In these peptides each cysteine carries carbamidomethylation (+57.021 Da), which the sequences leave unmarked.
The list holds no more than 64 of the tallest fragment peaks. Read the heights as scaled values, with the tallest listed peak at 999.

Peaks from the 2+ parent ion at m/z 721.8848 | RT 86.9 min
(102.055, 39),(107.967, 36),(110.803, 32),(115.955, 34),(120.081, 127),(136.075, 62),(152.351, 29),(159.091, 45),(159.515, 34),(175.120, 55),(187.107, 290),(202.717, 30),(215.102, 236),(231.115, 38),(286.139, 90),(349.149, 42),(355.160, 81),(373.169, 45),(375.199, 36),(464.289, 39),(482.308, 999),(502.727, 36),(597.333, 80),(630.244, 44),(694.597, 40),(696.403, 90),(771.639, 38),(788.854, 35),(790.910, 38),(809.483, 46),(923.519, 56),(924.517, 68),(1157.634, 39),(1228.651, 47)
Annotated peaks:
- 175.120: y1
- 482.308: y4
- 597.333: y5
- 696.403: y6
- 809.483: y7
- 923.519: y8
- 1157.634: y10
- 1228.651: y11
- 215.102: b2
- 286.139: b3
- 373.169: b4
- 355.160: b4-H2O
- 187.107: a2
- 349.149: internal SFN
- 375.199: internal FNL
- 120.081: F immonium
Candidate peptides:
  DVASFNLVDPPLR [99%]
Modified residues: none
Chemical formula: C65H103N17O20
Mass error: -1.0 ppm
Share of listed intensity explained: 77%
Backbone bonds with an ion: 9 of 12
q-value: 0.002
Taxon: Physcomitrium patens
Neutral mass: 1441.755 Da

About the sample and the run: Organisms in this study: Physcomitrium patens and Arabidopsis thaliana. Enzyme used for proteolysis: trypsin. The data come from Q Exactive.